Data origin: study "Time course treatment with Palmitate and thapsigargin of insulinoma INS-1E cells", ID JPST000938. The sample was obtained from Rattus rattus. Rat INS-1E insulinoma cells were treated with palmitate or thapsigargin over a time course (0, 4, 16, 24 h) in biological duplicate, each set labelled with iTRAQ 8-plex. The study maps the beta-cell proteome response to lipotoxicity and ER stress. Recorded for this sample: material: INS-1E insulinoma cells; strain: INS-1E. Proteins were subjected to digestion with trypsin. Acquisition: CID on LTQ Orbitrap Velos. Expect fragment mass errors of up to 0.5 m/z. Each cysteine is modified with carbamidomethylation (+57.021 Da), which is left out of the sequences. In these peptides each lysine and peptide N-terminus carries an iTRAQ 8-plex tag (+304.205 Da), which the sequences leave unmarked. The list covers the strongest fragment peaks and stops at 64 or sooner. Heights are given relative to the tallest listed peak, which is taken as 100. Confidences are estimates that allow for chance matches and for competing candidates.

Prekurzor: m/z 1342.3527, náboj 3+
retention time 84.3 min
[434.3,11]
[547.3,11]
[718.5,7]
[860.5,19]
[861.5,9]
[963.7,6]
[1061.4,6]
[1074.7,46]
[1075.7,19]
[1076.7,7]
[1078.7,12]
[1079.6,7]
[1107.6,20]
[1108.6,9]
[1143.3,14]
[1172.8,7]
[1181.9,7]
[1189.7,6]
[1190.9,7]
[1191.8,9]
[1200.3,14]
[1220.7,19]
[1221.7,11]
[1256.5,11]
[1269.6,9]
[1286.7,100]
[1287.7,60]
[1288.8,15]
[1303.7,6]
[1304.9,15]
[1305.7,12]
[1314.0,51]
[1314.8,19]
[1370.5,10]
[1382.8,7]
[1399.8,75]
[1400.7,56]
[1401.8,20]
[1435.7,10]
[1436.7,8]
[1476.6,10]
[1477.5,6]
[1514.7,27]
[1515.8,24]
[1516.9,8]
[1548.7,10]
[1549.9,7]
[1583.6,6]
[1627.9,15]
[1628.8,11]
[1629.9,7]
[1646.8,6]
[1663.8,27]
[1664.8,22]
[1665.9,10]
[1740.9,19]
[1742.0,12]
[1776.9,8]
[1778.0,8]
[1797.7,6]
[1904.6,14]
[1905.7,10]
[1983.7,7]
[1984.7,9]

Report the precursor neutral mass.
It is 4024.036 Da, since (m/z − 1.00728) × 3 gives that value.

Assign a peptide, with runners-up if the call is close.
EIGNCTQITNLDLQHNELLDLPDTIGNLSSLNR (0.99)

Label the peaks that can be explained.
434.3 b1 | 547.3 b2 | 718.5 b4 | 860.5 y8 | 861.5 y8 M+1 | 1061.4 y19++ | 1074.7 y10 | 1075.7 y10 M+1 | 1078.7 b16++ | 1107.6 b7 | 1108.6 b7 M+1 | 1143.3 b17++ | 1181.9 y21++ | 1189.7 y11 | 1220.7 b8 | 1221.7 b8 M+1 | 1256.5 b19++ | 1269.6 y12-NH3 | 1286.7 y12 | 1287.7 y12 M+1 | 1303.7 b9-H2O | 1304.9 b20-H2O++ | 1314.0 b20++ | 1370.5 b21++ | 1382.8 y13-NH3 | 1399.8 y13 | 1400.7 y13 M+1 | 1435.7 b10 | 1436.7 b10 M+1 | 1476.6 b23++ | 1514.7 y14 | 1515.8 y14 M+1 | 1548.7 b11 | 1549.9 b11 M+1 | 1583.6 b25++ | 1627.9 y15 | 1628.8 y15 M+1 | 1646.8 b12-NH3 | 1663.8 b12 | 1664.8 b12 M+1 | 1740.9 y16 | 1742.0 y16 M+1 | 1776.9 b13 | 1778.0 b13 M+1

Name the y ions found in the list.
y8, y10, y11, y12, y13, y14, y15, y16, y19 and y21.

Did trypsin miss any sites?
Count: 0.